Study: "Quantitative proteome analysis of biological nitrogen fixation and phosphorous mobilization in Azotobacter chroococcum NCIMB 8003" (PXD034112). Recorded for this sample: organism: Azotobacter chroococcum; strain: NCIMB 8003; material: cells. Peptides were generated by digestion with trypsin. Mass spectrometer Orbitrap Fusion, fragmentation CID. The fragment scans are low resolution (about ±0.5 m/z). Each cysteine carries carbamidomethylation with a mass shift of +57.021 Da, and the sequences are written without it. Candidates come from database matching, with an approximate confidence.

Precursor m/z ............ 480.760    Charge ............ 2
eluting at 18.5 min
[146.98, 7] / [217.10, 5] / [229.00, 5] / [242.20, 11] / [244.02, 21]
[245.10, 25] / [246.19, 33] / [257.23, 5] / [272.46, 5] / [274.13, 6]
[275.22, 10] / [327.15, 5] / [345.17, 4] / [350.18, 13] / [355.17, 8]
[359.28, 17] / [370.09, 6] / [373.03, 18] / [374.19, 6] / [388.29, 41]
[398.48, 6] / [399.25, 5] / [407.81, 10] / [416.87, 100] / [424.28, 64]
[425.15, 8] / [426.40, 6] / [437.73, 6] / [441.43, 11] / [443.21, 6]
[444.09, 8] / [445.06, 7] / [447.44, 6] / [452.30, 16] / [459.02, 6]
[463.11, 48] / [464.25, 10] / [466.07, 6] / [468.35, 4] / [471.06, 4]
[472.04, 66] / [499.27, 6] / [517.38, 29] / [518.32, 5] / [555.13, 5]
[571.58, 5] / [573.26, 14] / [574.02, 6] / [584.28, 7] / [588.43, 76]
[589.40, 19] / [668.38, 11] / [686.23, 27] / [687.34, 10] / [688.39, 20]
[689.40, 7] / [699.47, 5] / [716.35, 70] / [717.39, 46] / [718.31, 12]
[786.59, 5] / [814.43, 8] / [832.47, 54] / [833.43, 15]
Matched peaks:
- y1, 146.98
- y2, 275.22
- y3, 388.29
- y4, 517.38
- y5, 588.43
- y6, 717.39
- y6(2+), 359.28
- y7, 832.47
- y7(2+), 416.87
- y8(2+), 452.30
- b3, 244.02
- b4, 373.03
- b5, 444.09
- b6, 573.26
- b7, 686.23
- y2-H2O, 257.23
- y4-H2O, 499.27
- y6-H2O, 699.47
- y6-H2O(2+), 350.18
- b4-H2O, 355.17
- b6-H2O, 555.13
- b7-H2O, 668.38
- a4, 345.17
- b8(2+) or y7-H2O(2+), 407.81
- parent-H2O(2+), 472.04
- b4 13C, 374.19
- y4 13C, 518.32
- y5 13C, 589.40
- b7 13C, 687.34
- y6 13C, 718.31
- y7 13C, 833.43
Matches:
1) GADEAELKK, probability 0.99
PTMs: none | Chemical formula: C40H69N11O16 | Intensity explained: 61% | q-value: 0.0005